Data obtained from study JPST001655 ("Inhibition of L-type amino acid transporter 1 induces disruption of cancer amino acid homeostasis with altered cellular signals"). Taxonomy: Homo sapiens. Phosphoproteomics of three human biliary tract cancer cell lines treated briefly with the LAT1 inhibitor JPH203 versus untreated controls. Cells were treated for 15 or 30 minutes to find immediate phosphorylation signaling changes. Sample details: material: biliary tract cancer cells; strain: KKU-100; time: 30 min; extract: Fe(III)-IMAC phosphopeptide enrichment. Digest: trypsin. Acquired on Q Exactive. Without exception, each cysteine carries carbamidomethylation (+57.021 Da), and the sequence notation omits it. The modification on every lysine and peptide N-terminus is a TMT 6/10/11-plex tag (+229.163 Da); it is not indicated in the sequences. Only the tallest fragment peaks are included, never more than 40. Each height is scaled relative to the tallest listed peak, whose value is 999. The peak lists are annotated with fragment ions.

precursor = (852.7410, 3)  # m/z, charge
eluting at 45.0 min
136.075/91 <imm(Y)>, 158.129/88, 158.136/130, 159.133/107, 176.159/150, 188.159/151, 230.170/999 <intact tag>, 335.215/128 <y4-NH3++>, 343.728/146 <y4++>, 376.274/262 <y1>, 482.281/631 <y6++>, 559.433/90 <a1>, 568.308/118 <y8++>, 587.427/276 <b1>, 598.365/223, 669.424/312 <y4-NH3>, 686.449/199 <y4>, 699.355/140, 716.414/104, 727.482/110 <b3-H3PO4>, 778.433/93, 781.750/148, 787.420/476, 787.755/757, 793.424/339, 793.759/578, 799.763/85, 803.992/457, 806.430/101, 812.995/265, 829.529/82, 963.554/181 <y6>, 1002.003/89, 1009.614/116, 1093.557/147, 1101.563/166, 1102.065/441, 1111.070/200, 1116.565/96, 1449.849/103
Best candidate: KAS(+79.97)GS(+79.97)ENEGDYNPGRK 90%
Modifications: phosphorylation on S3 and phosphorylation on S5 | Chemical formula: C93[13C]12H171N26[15N]3O40P2 | Calculated mass: 2555.2027 Da | Precursor mass error: -0.6 ppm | Bond coverage: 5 of 15 | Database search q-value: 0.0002 | Source protein: DNA topoisomerase 2-beta (TOP2B, Q02880) | Residues: 1548-1563 | Species: Homo sapiens | Measured neutral mass: 2555.201 Da | Residues the ladder does not order: A2-E8, G9-D10, Y11-N12, P13-R15